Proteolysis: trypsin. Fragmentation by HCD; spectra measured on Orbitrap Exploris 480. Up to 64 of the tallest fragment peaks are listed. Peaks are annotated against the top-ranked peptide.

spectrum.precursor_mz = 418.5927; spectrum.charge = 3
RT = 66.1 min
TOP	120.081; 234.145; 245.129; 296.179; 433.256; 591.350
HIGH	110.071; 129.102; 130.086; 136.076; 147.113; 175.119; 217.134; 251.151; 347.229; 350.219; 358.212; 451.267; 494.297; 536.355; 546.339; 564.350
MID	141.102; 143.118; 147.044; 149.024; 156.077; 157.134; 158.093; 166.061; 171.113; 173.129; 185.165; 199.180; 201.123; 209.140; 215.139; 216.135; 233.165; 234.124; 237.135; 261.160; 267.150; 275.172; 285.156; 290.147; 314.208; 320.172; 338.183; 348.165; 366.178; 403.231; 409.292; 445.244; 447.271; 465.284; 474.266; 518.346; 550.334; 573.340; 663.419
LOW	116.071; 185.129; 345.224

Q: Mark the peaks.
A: 147.113 = y1, 234.145 = y2, 347.229 = y3, 494.297 = y4, 591.350 = y5, 296.179 = y5^2, 251.151 = b2, 350.219 = b3, 451.267 = b4, 564.350 = b5, 663.419 = b6, 129.102 = y1-H2O, 130.086 = y1-NH3, 216.135 = y2-H2O, 573.340 = y5-H2O, 433.256 = b4-H2O, 217.134 = b4-H2O^2, 546.339 = b5-H2O, 536.355 = a5, 173.129 = internal VT-CO, 201.123 = internal VT, 209.140 = internal HV-CO, 215.139 = internal TL, 233.165 = internal FL-CO, 237.135 = internal HV, 245.129 = internal PF, 261.160 = internal FL, 314.208 = internal VTL, 320.172 = internal HVT-H2O, 338.183 = internal HVT, 358.212 = internal PFL, 445.244 = internal PFLS, 110.071 = immonium H, 120.081 = immonium F

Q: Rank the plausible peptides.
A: IHVTLVPFLSK, very strong

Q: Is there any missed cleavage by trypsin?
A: No site was missed.

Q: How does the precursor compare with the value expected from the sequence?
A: theoretical_mz=418.5921; error=+1.5 ppm.

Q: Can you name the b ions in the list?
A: b2, b3, b4, b5 and b6.